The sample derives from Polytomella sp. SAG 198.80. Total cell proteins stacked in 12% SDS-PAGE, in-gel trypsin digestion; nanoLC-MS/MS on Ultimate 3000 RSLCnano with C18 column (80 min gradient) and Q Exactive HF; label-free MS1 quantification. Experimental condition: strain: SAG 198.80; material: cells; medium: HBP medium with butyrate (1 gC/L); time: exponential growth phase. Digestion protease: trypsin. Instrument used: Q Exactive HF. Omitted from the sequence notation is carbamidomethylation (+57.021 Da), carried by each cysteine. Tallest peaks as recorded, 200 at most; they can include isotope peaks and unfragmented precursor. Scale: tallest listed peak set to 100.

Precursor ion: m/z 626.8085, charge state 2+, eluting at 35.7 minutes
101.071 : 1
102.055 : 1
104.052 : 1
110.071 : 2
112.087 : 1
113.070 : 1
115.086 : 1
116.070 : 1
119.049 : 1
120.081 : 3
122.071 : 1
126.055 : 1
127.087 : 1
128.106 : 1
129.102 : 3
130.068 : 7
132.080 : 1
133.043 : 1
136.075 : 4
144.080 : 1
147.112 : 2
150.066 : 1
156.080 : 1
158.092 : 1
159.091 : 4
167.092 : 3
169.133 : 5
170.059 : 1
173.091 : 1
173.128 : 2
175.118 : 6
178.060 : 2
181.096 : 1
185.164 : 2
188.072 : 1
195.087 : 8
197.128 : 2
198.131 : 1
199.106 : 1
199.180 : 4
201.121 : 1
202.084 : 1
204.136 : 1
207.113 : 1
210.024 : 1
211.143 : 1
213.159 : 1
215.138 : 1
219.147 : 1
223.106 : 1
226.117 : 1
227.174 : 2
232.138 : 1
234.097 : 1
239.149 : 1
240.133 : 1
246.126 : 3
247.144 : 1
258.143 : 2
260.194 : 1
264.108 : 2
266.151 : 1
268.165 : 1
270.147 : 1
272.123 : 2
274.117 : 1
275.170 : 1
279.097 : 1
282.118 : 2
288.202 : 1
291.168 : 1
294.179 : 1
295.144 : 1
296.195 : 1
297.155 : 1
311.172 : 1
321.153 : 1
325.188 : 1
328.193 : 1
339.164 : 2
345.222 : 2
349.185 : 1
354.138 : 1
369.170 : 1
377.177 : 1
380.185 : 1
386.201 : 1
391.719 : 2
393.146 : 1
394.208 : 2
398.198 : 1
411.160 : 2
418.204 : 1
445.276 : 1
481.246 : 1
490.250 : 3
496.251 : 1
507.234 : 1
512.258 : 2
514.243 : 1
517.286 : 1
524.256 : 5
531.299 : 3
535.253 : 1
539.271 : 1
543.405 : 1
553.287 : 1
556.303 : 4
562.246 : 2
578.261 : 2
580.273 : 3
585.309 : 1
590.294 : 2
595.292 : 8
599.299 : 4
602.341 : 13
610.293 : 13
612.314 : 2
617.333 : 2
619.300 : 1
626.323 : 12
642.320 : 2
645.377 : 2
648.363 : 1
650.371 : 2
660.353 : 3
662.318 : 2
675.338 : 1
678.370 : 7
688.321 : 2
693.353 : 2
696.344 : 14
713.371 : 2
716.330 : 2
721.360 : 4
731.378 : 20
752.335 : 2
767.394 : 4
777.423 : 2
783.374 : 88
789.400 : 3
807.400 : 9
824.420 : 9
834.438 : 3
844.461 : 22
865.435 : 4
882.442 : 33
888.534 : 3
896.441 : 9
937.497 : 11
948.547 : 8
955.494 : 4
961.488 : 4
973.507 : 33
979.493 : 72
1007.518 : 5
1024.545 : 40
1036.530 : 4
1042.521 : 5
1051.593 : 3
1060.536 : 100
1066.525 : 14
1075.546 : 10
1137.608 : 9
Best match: WSPVSTAWYR
Probability correct: 99%
Intensity explained: 33%; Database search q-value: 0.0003; Source protein: Plastid-encoded RNA polymerase subunit alpha (PPAR00522_LOCUS12992, A0A7S0YLZ4); Observed mass: 1251.602 Da; Order taken from the database: W8-Y9
Assignments:
112.087 → immonium R-NH3
136.075 → immonium Y
158.092 → y1-NH3
159.091 → immonium W
175.118 → y1
274.117 → b2
321.153 → y2-NH3
481.246 → y8-H2O 2+
490.250 → y8 2+
507.234 → y3-NH3
524.256 → y3
595.292 → y4
642.320 → int(PVSTAW)
696.344 → y5
783.374 → y6
882.442 → y7
961.488 → y8-H2O
979.493 → y8
1066.525 → y9